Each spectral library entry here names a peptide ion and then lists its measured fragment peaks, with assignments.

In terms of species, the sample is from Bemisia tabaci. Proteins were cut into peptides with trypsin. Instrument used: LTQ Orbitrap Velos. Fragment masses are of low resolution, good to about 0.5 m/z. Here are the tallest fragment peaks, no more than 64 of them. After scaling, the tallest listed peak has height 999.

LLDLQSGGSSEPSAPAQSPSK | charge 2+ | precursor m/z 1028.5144
331.48	27
418.40	71
546.26	25 y5
583.32	39 b5
714.42	665 y7
715.39	206 y7 isotope
716.36	28
785.39	99 y8
786.34	42 y8 isotope
792.42	30
853.41	43 b9-18
871.42	41 b9
872.42	45 y9
906.53	45
940.48	31 b10-18
951.40	34 y10-18
952.34	26
958.38	42 b10
959.38	46
969.40	999 y10
970.40	440 y10 isotope
971.42	70
1001.46	32
1010.63	113
1011.41	47
1019.35	36 prec-18^2
1051.38	78
1052.33	63
1053.25	24
1069.37	169 b11-18
1070.36	96
1087.38	314 b11
1088.40	163 b11 isotope
1089.52	30
1098.41	131 y11
1099.45	69 y11 isotope
1185.42	134 y12
1186.44	68 y12 isotope
1187.37	24
1271.48	50 b13
1272.46	97 y13
1273.47	36 y13 isotope
1306.49	48
1307.48	45
1324.43	112 b14-18
1325.49	98
1326.49	26
1329.50	73 y14
1330.51	37 y14 isotope
1342.45	243 b14
1343.50	142 b14 isotope
1344.56	34
1386.40	123 y15
1387.46	93 y15 isotope
1388.38	24
1473.44	176 y16
1474.49	128 y16 isotope
1475.55	31
1602.55	27
1638.54	72 b17
1639.69	51 b17 isotope
1708.72	24 b18-17
1725.54	39 b18
1726.65	30 b18 isotope
How sure: firm, 99%

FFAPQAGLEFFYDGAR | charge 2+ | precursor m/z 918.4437
303.43	16
581.25	48 y5
662.31	31 b6
727.07	43
728.19	63 y6
729.39	20 y6 isotope
736.02	999 y13^2
757.81	20
762.52	25
771.51	229 y14^2
776.30	18
783.51	16
810.72	34
811.63	40
814.45	22 b8-18
832.35	37 b8
833.51	24 b8 isotope
845.18	19
847.31	16
850.11	17
854.45	20
856.24	19
860.15	18
875.37	111 y7
876.34	44 y7 isotope
887.49	22
894.01	18
897.42	16
900.52	32
901.48	22
908.53	35
932.09	20
960.34	25
961.52	55 b9
962.47	44
988.54	28
997.65	79
998.44	34
999.42	44
1004.34	107 y8
1005.39	29 y8 isotope
1016.02	17
1032.01	29
1032.68	26
1053.49	25
1054.64	59
1065.01	29
1107.81	27
1108.41	31 b10
1117.30	46 y9
1147.10	66
1147.96	59
1168.39	19
1174.42	167 y10
1175.49	68 y10 isotope
1240.62	28
1245.49	86 y11
1246.45	29 y11 isotope
1255.31	40
1256.45	21
1283.76	33
1284.49	43
1470.52	68 y13
1471.51	39 y13 isotope
How sure: firm, 99%

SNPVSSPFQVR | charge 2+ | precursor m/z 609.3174
202.02	16
274.29	10
299.34	12
370.46	20
380.69	10
381.50	17
398.45	72
450.34	10
456.42	17
467.33	16
468.38	16
485.28	40 b5
490.73	22
491.49	13
500.14	41
508.91	999 y9^2
509.77	13
536.31	19
537.21	19
554.20	28 b6-18
555.24	11
566.10	11
572.25	26 b6
576.41	22
582.89	12
589.67	14
591.16	52
591.89	31
595.62	35
596.58	14
597.44	11
600.16	36
600.90	53
646.38	138 y5
647.36	32 y5 isotope
661.14	11
678.12	11
693.92	10
695.11	17
712.05	14
719.75	14
733.35	110 y6
734.34	30 y6 isotope
776.02	14
784.35	13
810.17	17
820.38	206 y7
821.36	60 y7 isotope
849.48	16
912.55	17
919.40	16
1016.39	63 y9
1017.39	22 y9 isotope
1043.44	10
How sure: firm, 99%

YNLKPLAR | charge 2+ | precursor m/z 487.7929
175.18	24 y1
233.15	45
242.24	42
261.30	50 b2-17
278.32	351 b2
279.30	42
339.54	19
344.44	22
346.41	13
349.60	41
359.42	17
363.50	14
373.32	34 b3-18
374.48	19
388.88	15
391.40	102 b3
392.46	25 b3 isotope
398.15	42
406.61	192 y7^2
439.55	19
446.53	27
452.41	17
454.59	14
456.39	999 y4
457.40	211 y4 isotope
461.92	19
463.16	17
465.12	18
466.11	23
469.50	32
470.30	95
471.00	58
472.78	14
473.93	127
476.03	168
478.13	90
479.10	225 prec-18^2
479.79	45
481.03	29
502.23	29 b4-17
507.28	21
519.19	18
549.45	21
552.97	44
556.36	16
564.95	18
573.29	13
584.35	361 y5
585.36	84 y5 isotope
590.24	16
608.03	26
616.41	24 b5
629.30	23
638.49	56
645.16	17
666.73	15
680.51	14
688.26	23
697.47	286 y6
698.45	108 y6 isotope
765.46	21
800.41	31 b7
801.45	17 b7 isotope
835.39	14
How sure: firm, 99%